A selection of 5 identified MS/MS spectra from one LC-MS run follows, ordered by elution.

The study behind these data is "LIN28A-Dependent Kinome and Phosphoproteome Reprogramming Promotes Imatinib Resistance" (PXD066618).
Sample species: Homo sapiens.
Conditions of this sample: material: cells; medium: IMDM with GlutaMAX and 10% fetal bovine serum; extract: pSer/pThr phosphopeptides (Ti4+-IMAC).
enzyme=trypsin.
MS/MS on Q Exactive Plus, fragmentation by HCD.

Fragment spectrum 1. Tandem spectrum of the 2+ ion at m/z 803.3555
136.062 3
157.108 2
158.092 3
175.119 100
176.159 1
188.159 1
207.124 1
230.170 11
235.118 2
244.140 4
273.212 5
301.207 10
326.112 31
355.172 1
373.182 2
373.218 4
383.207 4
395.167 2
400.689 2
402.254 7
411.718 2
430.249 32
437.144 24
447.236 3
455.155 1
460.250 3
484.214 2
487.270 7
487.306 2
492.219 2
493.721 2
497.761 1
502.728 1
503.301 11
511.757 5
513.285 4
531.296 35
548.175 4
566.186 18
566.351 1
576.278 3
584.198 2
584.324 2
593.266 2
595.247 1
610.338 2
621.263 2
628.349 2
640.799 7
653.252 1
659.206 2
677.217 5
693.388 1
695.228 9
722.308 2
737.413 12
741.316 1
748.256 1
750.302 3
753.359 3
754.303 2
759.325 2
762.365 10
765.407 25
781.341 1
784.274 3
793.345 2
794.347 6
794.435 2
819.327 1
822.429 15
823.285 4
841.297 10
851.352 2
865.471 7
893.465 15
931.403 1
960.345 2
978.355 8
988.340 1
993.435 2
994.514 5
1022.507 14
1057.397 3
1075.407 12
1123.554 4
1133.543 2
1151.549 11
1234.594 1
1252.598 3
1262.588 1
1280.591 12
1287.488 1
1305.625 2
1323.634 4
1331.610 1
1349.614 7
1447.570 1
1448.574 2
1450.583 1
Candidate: (tmt)-AETPHGAEEEC(triox)R
Est. probability: 90%
Other possibilities: nothing close
Modified residues: a TMT 6/10/11-plex tag on the N-terminus and trioxidation on C11; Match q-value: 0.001; Species: Homo sapiens
Fragment assignments: 175.12 = y1, 326.11 = y2, 455.16 = y3, 584.20 = y4, 784.27 = y6, 841.30 = y7, 978.36 = y8, 1075.41 = y9, 653.25 = y11(2+), 301.21 = b1, 430.25 = b2, 531.30 = b3, 628.35 = b4, 765.41 = b5, 822.43 = b6, 411.72 = b6(2+), 893.47 = b7, 447.24 = b7(2+), 1022.51 = b8, 511.76 = b8(2+), 1151.55 = b9, 576.28 = b9(2+), 1280.59 = b10, 640.80 = b10(2+), 157.11 = y1-H2O, 158.09 = y1-NH3, 437.14 = y3-H2O, 566.19 = y4-H2O, 695.23 = y5-H2O, 823.29 = y7-H2O, 960.35 = y8-H2O, 1057.40 = y9-H2O, 1287.49 = y11-H2O, 513.29 = b3-H2O, 610.34 = b4-H2O, 1133.54 = b9-H2O, 1262.59 = b10-H2O, 273.21 = a1, 402.25 = a2, 503.30 = a3, 737.41 = a5, 794.44 = a6, 865.47 = a7, 994.51 = a8, 1123.55 = a9, 1252.60 = a10, 794.35 = precursor-H2O(2+), 207.12 = internal PH-CO, 235.12 = internal PH, 395.17 = internal HGAE, 492.22 = internal PHGAE, 621.26 = internal PHGAEE, 230.17 = tag ion

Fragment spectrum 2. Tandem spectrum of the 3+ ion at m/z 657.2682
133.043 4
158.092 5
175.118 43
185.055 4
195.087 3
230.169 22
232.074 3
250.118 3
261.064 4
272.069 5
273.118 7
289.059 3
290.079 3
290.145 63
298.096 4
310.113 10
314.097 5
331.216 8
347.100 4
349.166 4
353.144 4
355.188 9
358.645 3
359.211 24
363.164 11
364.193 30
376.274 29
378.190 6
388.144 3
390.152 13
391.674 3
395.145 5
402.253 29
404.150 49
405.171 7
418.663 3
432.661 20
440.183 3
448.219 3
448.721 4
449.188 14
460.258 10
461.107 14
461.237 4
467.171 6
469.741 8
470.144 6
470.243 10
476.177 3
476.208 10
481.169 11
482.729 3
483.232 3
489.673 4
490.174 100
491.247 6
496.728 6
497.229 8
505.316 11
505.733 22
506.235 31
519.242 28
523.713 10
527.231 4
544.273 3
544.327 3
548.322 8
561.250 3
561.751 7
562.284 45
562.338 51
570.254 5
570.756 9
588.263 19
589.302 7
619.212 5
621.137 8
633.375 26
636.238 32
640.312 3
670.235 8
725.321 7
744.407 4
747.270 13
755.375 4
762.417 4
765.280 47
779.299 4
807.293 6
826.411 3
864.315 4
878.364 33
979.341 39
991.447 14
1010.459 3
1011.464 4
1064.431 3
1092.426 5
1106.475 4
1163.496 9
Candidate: (tmt)-EC(cam)C(triox)HGDLLEC(cam)ADDR
Est. probability: 90%
Other possibilities: nothing close
Modified residues: a TMT 6/10/11-plex tag on the N-terminus, carbamidomethylation on C2, trioxidation on C3 and carbamidomethylation on C10; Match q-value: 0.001
Fragment assignments: 175.12 = y1, 290.15 = y2, 405.17 = y3, 476.21 = y4, 636.24 = y5, 765.28 = y6, 878.36 = y7, 991.45 = y8, 1106.48 = y9, 1163.50 = y10, 359.21 = b1, 519.24 = b2, 670.24 = b3, 807.29 = b4, 404.15 = b4(2+), 864.32 = b5, 432.66 = b5(2+), 979.34 = b6, 490.17 = b6(2+), 1092.43 = b7, 158.09 = y1-NH3, 273.12 = y2-NH3, 388.14 = y3-NH3, 619.21 = y5-NH3, 310.11 = y5-NH3(2+), 747.27 = y6-H2O, 395.15 = b4-H2O(2+), 481.17 = b6-H2O(2+), 331.22 = a1, 491.25 = a2, 779.30 = a4, 1064.43 = a7, 195.09 = internal HG, 232.07 = internal C(cam)A, 261.06 = internal C(triox)H-CO, 272.07 = internal EC(cam)-H2O, 289.06 = internal C(triox)H, 290.08 = internal EC(cam), 347.10 = internal C(cam)AD, 461.11 = internal C(triox)HGD, 133.04 = imm C(cam), 230.17 = tag ion

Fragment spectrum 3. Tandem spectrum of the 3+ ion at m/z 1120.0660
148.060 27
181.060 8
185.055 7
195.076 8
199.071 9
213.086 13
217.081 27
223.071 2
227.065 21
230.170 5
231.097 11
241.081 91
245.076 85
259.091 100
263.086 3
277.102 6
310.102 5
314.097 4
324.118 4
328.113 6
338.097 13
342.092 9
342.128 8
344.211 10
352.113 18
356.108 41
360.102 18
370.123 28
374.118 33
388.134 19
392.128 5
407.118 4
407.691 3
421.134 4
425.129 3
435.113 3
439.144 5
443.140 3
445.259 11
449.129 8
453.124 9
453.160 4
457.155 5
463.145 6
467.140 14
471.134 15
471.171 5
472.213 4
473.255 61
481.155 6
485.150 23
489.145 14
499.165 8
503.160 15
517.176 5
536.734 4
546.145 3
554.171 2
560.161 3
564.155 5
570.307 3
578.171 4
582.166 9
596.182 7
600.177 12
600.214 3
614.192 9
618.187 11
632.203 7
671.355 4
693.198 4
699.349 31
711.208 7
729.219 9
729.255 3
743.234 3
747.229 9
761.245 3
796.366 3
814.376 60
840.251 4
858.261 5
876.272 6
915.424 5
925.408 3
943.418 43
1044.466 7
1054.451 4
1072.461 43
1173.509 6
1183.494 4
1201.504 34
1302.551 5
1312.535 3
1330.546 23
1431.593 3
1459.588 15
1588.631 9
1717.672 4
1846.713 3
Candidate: (tmt)-NEPEDEEEEEEEEDEDEEEEDEDEE as its M+1 isotope
Est. probability: 99%
Other possibilities: nothing close
Modified residues: a TMT 6/10/11-plex tag on the N-terminus; Species: Homo sapiens
Fragment assignments: 148.06 = y1, 277.10 = y2, 392.13 = y3, 344.21 = b1, 473.26 = b2, 570.31 = b3, 699.35 = b4, 814.38 = b5, 943.42 = b6, 1072.46 = b7, 1201.50 = b8, 1330.55 = b9, 1459.59 = b10, 1588.63 = b11, 1717.67 = b12, 1846.71 = b13, 259.09 = y2-H2O, 374.12 = y3-H2O, 503.16 = y4-H2O, 618.19 = y5-H2O, 747.23 = y6-H2O, 876.27 = y7-H2O, 796.37 = b5-H2O, 925.41 = b6-H2O, 1054.45 = b7-H2O, 1183.49 = b8-H2O, 1312.54 = b9-H2O, 445.26 = a2, 671.36 = a4, 915.42 = a6, 1044.47 = a7, 1173.51 = a8, 1302.55 = a9, 1431.59 = a10, 217.08 = internal ED-CO, 227.07 = internal ED-H2O, 245.08 = internal ED, 324.12 = internal PED-H2O, 342.09 = internal DED-H2O, 342.13 = internal PED, 360.10 = internal DED, 370.12 = internal EEE-H2O, 388.13 = internal EEE, 471.17 = internal EPED, 489.15 = internal EDED, 517.18 = internal EEEE, 600.21 = internal PEDEE, 729.26 = internal PEDEEE, 230.17 = tag ion

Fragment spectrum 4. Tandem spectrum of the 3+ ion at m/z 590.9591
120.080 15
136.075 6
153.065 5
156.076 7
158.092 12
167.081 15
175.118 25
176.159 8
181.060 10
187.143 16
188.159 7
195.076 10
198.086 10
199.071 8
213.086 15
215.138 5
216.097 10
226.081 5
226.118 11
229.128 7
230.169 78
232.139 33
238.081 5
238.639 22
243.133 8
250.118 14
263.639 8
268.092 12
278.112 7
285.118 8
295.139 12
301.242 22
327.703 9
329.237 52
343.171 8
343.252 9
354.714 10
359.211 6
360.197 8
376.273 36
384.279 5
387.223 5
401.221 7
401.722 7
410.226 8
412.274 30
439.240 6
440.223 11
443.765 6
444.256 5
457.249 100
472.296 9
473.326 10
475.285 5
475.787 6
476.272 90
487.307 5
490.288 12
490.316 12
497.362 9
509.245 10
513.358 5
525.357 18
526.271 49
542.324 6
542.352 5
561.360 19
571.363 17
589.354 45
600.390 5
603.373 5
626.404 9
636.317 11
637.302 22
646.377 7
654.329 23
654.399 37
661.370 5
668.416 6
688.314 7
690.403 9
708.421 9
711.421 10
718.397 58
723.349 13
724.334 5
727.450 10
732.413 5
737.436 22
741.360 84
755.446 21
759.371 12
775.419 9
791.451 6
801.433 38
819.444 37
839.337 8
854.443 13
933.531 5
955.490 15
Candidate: (tmt)-VM(ox)LETLSQS(ph)PQGR
Est. probability: 99%
Other possibilities: nothing close
Modified residues: a TMT 6/10/11-plex tag on the N-terminus, oxidation on M2 and phosphorylation on S9; Species: Homo sapiens
Fragment assignments: 175.12 = y1, 232.14 = y2, 360.20 = y3, 457.25 = y4, 229.13 = y4(2+), 839.34 = y7, 329.24 = b1, 476.27 = b2, 589.35 = b3, 718.40 = b4, 819.44 = b5, 158.09 = y1-NH3, 343.17 = y3-NH3, 439.24 = y4-H2O, 440.22 = y4-NH3, 526.27 = y5-H3PO4, 263.64 = y5-H3PO4(2+), 654.33 = y6-H3PO4, 741.36 = y7-H3PO4, 854.44 = y8-H3PO4, 955.49 = y9-H3PO4, 412.27 = b2-CH4SO, 525.36 = b3-CH4SO, 654.40 = b4-CH4SO, 755.45 = b5-CH4SO, 801.43 = b5-H2O, 301.24 = a1, 561.36 = a3, 690.40 = a4, 791.45 = a5, 187.14 = internal TL-CO, 198.09 = internal SQ-H2O, 215.14 = internal TL, 216.10 = internal SQ, 226.12 = internal PQ, 243.13 = internal LE, 230.17 = tag ion

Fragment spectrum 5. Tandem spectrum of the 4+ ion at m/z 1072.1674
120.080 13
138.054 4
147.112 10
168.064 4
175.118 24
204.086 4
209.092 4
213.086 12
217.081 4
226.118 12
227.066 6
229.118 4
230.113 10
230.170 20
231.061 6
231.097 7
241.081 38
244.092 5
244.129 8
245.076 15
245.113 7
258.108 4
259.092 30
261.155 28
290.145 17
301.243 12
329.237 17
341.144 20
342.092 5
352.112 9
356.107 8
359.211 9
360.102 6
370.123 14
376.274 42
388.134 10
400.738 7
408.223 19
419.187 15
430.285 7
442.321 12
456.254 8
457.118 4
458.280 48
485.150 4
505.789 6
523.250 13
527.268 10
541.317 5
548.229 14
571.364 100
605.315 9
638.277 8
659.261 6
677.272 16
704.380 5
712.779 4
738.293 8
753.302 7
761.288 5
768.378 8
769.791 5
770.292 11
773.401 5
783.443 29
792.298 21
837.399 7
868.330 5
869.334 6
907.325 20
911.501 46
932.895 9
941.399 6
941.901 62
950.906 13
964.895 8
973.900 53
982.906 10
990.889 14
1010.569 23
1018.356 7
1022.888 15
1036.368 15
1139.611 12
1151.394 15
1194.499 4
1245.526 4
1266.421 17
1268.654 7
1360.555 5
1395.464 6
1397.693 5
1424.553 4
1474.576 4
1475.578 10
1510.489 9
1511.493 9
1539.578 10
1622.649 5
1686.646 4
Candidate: (tmt)-EVLPDQVEEEEENDDQEEEEEDEDDEDDEEEDR as its M+3 isotope
Est. probability: 95%
Other possibilities: nothing close
Modified residues: a TMT 6/10/11-plex tag on the N-terminus; Species: Homo sapiens
Fragment assignments: 175.12 = y1, 290.15 = y2, 419.19 = y3, 548.23 = y4, 677.27 = y5, 792.30 = y6, 907.33 = y7, 1036.37 = y8, 1151.39 = y9, 1266.42 = y10, 1395.46 = y11, 1510.49 = y12, 359.21 = b1, 458.28 = b2, 571.36 = b3, 783.44 = b5, 911.50 = b6, 1010.57 = b7, 1139.61 = b8, 1268.65 = b9, 1397.69 = b10, 659.26 = y5-H2O, 1018.36 = y8-H2O, 430.29 = a2, 341.14 = internal PDQ, 342.09 = internal DED-H2O, 360.10 = internal DED, 370.12 = internal EEE-H2O, 388.13 = internal EEE, 230.17 = tag ion, 1511.49 = y12 13C